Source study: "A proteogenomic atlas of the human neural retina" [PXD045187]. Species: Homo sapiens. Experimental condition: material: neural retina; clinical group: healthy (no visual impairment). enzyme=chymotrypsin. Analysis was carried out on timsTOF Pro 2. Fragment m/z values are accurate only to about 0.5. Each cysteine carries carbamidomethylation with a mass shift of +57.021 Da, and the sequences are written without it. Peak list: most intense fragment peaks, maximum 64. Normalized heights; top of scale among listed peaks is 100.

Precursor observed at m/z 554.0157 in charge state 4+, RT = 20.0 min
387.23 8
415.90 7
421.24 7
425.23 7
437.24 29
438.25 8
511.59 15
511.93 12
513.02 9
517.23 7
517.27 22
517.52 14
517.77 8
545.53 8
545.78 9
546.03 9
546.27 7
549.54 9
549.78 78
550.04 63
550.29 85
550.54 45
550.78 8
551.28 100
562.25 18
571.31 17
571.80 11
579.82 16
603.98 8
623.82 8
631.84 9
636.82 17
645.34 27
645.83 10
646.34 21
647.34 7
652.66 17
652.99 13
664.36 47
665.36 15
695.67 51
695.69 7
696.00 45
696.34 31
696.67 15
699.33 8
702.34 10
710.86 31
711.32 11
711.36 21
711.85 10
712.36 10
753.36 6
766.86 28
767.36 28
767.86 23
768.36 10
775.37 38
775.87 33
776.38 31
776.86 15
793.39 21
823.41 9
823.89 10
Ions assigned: y_3 (437.24), y_4 (551.28), y_5 (664.36), y_6 (793.39), y_17^3+ (696.00), b_10^2+ (579.82), b_12^2+ (710.86), b_13^2+ (775.37), b_11^2+ or a_6 (645.34), precursor-H2O^4+ (549.78), y_3 M+1 (438.25), y_5 M+1 (665.36)
Best hit: KETRASERAEMMELNDRF
Posterior probability: 0.90
Molecular formula: C90H149N29O32S2; Calculated monoisotopic mass: 2212.0365 Da; Share of listed intensity explained: 34%; Cleavages seen: 6 of 17; Source protein: Glial fibrillary acidic protein (GFAP, P14136); Species: Homo sapiens; Neutral mass: 2212.034 Da